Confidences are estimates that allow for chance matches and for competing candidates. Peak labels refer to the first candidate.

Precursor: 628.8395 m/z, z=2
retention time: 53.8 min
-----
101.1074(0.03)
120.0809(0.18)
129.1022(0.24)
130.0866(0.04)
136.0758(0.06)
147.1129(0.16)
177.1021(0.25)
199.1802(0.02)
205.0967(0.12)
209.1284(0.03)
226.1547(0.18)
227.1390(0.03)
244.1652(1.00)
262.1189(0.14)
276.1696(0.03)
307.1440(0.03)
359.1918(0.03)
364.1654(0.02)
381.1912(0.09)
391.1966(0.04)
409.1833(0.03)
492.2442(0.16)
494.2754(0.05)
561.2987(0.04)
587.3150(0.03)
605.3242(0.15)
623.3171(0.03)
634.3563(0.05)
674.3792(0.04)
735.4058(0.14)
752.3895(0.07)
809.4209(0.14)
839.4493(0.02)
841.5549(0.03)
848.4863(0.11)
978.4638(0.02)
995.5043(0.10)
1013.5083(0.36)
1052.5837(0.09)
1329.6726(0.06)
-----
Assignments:
ion	m/z
y2	244.1652
b9	1013.5083
a2	177.1021
y1-H2O	129.1022
y2-H2O	226.1547
F immonium	120.0809
internal-TFKD	492.2442
y1	147.1129
b3	262.1189
y6	735.4058
b2	205.0967
y7	848.4863
b9-H2O	995.5043
a4	381.1912
y9	1052.5837
y5	634.3563
internal-FKD	391.1966
y1-NH3	130.0866
b4	409.1833
internal-FK	276.1696
K immonium	101.1074
b6	623.3171
y2-NH3	227.1390
y3	359.1918
Peptide matches:
1) GFGFLTFKDPK (prob. 0.99)
Modifications: none
Chemical formula: C62H89N13O15
Calculated monoisotopic mass: 1255.6601 Da
Explained intensity: 82%
Bonds covered: 8 of 10
From protein: RRM domain-containing protein (SMACR_07818, A0A8S8ZTG4)
Protein's organism: Sordaria macrospora
Observed mass: 1255.664 Da
Residues the ladder does not order: G1-F2, F7-K8

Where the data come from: The sample analysed here came from Sordaria macrospora. Sample details: strain: R19027 (wild type); genotype: wild type; genome: PRJNA391581; material: mycelium; time: 7 days; medium: BMM liquid medium; method: trypsin digestion, pH 8. The proteins underwent trypsin digestion.